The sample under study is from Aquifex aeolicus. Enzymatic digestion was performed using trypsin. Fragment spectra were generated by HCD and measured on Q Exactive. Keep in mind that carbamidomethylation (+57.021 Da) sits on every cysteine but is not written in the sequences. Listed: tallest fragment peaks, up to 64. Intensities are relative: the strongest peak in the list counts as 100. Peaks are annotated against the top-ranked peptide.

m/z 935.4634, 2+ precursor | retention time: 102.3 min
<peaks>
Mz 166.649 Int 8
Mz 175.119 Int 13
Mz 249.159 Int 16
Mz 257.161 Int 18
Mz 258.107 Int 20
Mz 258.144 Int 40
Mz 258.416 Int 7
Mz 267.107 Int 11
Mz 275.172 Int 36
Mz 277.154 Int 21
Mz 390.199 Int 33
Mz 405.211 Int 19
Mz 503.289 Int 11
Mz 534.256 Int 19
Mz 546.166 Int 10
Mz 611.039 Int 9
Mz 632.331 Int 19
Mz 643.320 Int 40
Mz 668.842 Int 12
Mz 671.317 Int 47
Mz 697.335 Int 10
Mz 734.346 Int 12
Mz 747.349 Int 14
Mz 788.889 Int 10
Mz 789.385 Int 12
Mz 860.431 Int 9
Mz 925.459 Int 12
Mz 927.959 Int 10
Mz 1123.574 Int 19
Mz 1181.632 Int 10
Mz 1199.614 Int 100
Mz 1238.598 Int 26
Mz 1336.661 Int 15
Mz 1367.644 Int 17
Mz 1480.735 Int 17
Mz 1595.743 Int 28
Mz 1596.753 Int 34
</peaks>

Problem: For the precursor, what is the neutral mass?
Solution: In daltons, 1868.912, from (m/z − 1.00728) × 2.

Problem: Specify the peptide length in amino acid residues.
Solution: 15 residues long.

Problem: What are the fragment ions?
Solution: 1199.614 = y10 | 671.317 = b5 | 258.144 = y2-NH3 | 643.320 = a5 | 275.172 = y2 | 1596.753 = b13 13C | 390.199 = y3 | 1595.743 = b13 | 1238.598 = b10 | 277.154 = b2 | 258.107 = internal QE | 534.256 = b4 | 632.331 = y5 | 1123.574 = b9 | 405.211 = b3 | 257.161 = y2-H2O | 1480.735 = b12 | 1367.644 = b11 | 249.159 = a2 | 1336.661 = y11 | 747.349 = y6 | 668.842 = y11++ | 789.385 = b13-H2O++ | 503.289 = y4 | 267.107 = internal EH | 788.889 = y13-NH3++ | 697.335 = internal PELIDE | 860.431 = y7

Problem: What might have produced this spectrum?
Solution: YLQEHPELIDEIDQK - almost certain, 99%

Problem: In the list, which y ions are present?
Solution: y2, y3, y4, y5, y6, y7, y10 and y11.

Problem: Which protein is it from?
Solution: Protein RecA (recA, O67905), residues 310 to 324.